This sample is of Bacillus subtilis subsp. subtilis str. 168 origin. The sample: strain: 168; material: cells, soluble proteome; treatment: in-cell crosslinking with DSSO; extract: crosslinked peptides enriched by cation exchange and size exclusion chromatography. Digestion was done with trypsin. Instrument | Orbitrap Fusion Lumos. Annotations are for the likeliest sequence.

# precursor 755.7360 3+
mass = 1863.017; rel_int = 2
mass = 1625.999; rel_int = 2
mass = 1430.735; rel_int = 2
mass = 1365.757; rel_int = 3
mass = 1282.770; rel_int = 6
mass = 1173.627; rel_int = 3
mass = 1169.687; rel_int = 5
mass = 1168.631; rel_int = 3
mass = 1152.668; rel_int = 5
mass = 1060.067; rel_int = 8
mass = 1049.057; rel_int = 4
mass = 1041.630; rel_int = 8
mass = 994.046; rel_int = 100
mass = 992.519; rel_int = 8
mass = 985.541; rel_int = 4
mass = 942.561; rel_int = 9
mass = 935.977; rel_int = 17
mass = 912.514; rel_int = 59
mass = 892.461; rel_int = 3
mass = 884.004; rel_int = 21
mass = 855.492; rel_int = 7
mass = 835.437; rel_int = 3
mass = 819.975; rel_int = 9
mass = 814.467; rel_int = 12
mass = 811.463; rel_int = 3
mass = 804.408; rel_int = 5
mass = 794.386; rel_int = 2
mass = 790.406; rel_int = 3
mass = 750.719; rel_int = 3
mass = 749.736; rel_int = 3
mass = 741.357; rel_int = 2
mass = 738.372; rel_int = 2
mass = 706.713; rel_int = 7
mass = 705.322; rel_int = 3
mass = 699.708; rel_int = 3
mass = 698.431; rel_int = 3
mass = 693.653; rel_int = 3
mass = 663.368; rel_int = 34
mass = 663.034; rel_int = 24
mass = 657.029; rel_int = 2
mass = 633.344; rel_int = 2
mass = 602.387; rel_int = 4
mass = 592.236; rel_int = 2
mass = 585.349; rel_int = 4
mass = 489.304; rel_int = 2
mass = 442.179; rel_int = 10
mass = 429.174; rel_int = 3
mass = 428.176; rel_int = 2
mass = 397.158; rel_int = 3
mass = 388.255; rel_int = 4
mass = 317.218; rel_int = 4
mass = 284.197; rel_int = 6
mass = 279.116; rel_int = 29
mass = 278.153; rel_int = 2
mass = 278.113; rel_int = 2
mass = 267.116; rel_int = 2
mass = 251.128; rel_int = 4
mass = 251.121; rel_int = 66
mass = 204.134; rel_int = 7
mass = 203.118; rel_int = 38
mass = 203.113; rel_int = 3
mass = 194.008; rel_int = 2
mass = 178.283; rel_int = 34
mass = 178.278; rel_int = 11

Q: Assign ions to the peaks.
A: 204.134 = y(2)+, 317.218 = y(3)+, 388.255 = y(4)+, 489.304 = y(5)+, 602.387 = y(6)+, 814.467 = y(8)+, 942.561 = y(9)+, 1041.630 = y(10)+, 1169.687 = y(11)+, 585.349 = y(11)++, 1282.770 = y(12)+, 698.431 = y(13)++, 819.975 = y(15)++, 855.492 = y(16)++, 884.004 = y(17)++, 912.514 = y(18)++, 994.046 = y(19)++, 663.034 = y(19)+++, 706.713 = y(20)+++, 279.116 = b(2)+, 442.179 = b(3)+, 1152.668 = y(11)-NH3+, 811.463 = y(15)-NH3++, 985.541 = y(19)-NH3++, 251.121 = a(2)+, 749.736 = prec-H2O+++, 278.113 = int(YGG), 663.368 = y(19)+++ iso1

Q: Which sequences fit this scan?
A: FMYGGAQDLLQVKPDLTALGK
Certainty: 0.99